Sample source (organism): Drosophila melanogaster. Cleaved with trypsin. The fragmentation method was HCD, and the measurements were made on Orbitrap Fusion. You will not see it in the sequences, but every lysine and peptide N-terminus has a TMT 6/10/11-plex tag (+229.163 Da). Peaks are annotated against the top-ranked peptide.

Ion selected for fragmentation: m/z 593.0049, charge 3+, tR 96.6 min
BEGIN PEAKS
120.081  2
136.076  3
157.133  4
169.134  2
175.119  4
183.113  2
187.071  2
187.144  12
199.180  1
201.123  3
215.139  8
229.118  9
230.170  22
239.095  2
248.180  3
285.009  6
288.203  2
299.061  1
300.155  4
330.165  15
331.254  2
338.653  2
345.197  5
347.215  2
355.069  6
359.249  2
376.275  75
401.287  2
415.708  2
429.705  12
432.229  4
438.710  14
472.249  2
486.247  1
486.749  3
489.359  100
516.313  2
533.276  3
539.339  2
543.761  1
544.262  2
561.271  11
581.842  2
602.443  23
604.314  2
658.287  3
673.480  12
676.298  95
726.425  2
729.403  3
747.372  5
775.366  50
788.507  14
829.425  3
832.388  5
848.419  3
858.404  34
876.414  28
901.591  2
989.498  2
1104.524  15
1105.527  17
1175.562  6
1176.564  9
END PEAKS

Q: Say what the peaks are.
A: {"int(VT-H2O)": 183.113, "int(DA)": 187.071, "int(TL-CO)": 187.144, "int(VT)": 201.123, "int(TL)": 215.139, "int(LD)": 229.118, "cleaved tag": 230.170, "int(LDA)": 300.155, "int(TLD)": 330.165, "b(1)": 345.197, "y(1)-NH3": 359.249, "y(1)": 376.275, "b(2)": 432.229, "y(2)": 489.359, "a(3)": 533.276, "b(3)": 561.271, "y(3)": 602.443, "b(4)-H2O": 658.287, "y(4)": 673.480, "b(4)": 676.298, "a(5)": 747.372, "b(5)": 775.366, "y(5)": 788.507, "a(6)": 848.419, "b(6)-H2O": 858.404, "b(6)": 876.414, "y(6)": 901.591, "b(7)": 989.498, "b(8)": 1104.524, "b(8) 13C": 1105.527, "b(9)": 1175.562}

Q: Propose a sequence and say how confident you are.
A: DSEDVTLDAILK
Match probability: 99%